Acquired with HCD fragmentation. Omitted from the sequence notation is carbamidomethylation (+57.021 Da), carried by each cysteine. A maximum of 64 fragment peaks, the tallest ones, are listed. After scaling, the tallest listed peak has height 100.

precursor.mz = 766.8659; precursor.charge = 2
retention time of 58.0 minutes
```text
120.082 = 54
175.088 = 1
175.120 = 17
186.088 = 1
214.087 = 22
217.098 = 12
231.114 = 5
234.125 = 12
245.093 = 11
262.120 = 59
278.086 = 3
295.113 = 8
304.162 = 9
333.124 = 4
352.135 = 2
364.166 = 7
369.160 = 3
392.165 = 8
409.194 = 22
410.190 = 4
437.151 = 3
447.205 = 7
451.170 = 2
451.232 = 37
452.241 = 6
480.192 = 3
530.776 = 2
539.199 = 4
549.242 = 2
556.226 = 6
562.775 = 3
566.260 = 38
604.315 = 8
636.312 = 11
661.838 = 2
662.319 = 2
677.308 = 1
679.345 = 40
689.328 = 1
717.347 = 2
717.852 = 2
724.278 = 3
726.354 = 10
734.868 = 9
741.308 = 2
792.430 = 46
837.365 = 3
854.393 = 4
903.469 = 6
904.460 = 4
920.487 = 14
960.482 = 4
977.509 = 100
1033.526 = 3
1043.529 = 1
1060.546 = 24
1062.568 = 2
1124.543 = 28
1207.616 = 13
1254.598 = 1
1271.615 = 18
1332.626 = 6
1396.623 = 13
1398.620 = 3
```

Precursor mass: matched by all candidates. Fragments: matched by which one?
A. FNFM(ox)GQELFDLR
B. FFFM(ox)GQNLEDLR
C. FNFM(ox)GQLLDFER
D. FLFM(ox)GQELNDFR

Selected: C, FNFM(ox)GQLLDFER. The b and y ions that match come to 12 for A, 1 for B, 17 for C and 1 for D.

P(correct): 99%
Peak annotations: imm. F (120.082), y1 (175.120), GQ internal (186.088), a2 (234.125), b2-17 (245.093), b2 (262.120), FM(ox) internal (295.113), y2 (304.162), M(ox)GQ internal (333.124), FM(ox)G internal (352.135), b3-17 (392.165), b3 (409.194), y3 (451.232), FM(ox)GQ internal (480.192), y9-64^2 (530.776), b4-17 (539.199), b4 (556.226), y9^2 (562.775), y4 (566.260), y10-64^2 (604.315), y10^2 (636.312), y5-17 (662.319), b6-64 (677.308), y5 (679.345), b6-17 (724.278), parent-64^2 (734.868), b6 (741.308), y6 (792.430), b7-17 (837.365), b7 (854.393), y7-17 (903.469), y7 (920.487), y8-17 (960.482), y8 (977.509), y9-64 (1060.546), y9 (1124.543), y10-64 (1207.616), y10-17 (1254.598), y10 (1271.615)